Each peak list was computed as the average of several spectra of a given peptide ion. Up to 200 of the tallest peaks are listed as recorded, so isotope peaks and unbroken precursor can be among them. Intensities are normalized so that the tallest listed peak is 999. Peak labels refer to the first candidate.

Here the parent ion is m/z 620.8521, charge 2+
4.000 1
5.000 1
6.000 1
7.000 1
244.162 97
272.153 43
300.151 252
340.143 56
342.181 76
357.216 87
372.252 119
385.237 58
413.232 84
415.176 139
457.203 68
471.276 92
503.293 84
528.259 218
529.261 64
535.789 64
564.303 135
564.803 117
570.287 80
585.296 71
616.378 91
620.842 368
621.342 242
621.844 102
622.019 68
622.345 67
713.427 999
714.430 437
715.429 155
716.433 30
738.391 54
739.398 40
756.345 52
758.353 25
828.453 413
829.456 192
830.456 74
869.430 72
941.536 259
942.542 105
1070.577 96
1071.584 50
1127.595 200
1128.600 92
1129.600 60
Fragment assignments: 244.162 is y2 +PK, 372.252 is y3 +K, 503.293 is y4 +M, 616.378 is y5 +L, 713.427 is y6 +P, 357.216 is y6++, 828.453 is y7 +D, 941.536 is y8 +L, 471.276 is y8++, 1070.577 is y9 +E, 535.789 is y9++, 1127.595 is y10 +G, 564.303 is y10++, 300.151 is b3 +LGE, 413.232 is b4 +L, 528.259 is b5 +D, 738.391 is b7 +PL, 869.430 is b8 +M, 272.153 is a3, 385.237 is a4, 620.842 is p++, 342.181 is PLM internal, 415.176 is GELD internal, 457.203 is DPLM internal, 529.261 is b5 13C, 564.803 is y10++ 13C, 621.342 is p++ 13C, 621.844 is p++ 13C2, 622.345 is p++ 13C3, 714.430 is y6 13C, 715.429 is y6 13C2, 716.433 is y6 13C3, 739.398 is b7 13C, 829.456 is y7 13C, 830.456 is y7 13C2, 942.542 is y8 13C, 1071.584 is y9 13C, 1128.600 is y10 13C, 1129.600 is y10 13C2
Peptide call: LGELDPLMKPK [99%]
Calculated mass: 1239.6897 Da; Share of listed intensity explained: 94%; Stretches of unproven order: P10-K11

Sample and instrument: Sample source (organism): Zea mays. Fragmentation by CID.